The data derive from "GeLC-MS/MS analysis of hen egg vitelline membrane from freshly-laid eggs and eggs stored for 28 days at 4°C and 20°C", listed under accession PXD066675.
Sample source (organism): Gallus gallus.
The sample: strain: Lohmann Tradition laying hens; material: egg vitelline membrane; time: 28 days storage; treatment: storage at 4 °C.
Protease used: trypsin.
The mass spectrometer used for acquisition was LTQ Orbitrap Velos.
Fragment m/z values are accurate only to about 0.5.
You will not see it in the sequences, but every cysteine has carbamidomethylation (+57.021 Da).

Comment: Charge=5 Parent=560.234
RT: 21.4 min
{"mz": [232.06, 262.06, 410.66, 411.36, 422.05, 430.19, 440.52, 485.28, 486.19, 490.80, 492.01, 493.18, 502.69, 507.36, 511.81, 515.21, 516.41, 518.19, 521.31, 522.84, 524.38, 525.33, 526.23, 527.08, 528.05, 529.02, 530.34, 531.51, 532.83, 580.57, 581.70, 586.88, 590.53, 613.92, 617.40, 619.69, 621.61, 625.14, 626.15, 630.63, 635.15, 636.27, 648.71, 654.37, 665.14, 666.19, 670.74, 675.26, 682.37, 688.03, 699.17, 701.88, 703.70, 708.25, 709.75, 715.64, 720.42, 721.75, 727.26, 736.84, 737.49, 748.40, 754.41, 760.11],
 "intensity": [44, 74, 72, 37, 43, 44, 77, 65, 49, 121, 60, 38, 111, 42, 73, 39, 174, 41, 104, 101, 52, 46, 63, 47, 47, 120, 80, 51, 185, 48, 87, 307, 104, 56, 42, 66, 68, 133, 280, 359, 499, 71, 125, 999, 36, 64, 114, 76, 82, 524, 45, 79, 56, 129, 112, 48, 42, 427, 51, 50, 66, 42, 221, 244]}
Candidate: TCCVDTTSDFHTCQDKGGHCVSPK 99%
Mods: only the fixed ones | Chemical formula: C111H173N35O42S4 | Theoretical neutral mass: 2796.1360 Da | Matched intensity: 36% | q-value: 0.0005
Fragment matches: 654.37 = y17+++, 688.03 = y18+++, 721.75 = y19+++, 586.88 = y15+++, 625.14 = y16+++, 521.31 = b4, 590.53 = y5, 262.06 = b2, 727.26 = y6, 430.19 = y4, 422.05 = b3